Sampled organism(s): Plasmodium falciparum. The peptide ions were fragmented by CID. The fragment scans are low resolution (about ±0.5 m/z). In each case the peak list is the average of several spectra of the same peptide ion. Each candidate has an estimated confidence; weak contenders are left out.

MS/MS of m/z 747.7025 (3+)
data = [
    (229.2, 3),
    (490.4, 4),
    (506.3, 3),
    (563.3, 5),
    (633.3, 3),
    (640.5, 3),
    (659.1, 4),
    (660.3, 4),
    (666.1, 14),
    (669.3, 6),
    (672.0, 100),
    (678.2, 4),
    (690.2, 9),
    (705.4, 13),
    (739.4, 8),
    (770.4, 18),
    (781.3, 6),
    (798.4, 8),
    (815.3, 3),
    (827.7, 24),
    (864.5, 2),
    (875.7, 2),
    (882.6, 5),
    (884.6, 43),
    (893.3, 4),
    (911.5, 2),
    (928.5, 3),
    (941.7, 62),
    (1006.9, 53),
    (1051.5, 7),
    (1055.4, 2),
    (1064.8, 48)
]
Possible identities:
1. IDMNNNILSTNETIHNVGNK [99%]
Mods: none
Bond coverage: 12 of 19
Peak identities:
b2 229.2
y9^2+ 506.3
y10^2+ 563.3
y18-H2O^3+ or y18-NH3^3+ 666.1
y18^3+ 672.0
y14^2+ 770.4
y7 781.3
b7-NH3 798.4
b7 815.3
y15^2+ 827.7
y8-H2O 864.5
y8 882.6
y16^2+ 884.6
b8-NH3 911.5
b8 928.5
y17^2+ 941.7
y18^2+ 1006.9
y19^2+ 1064.8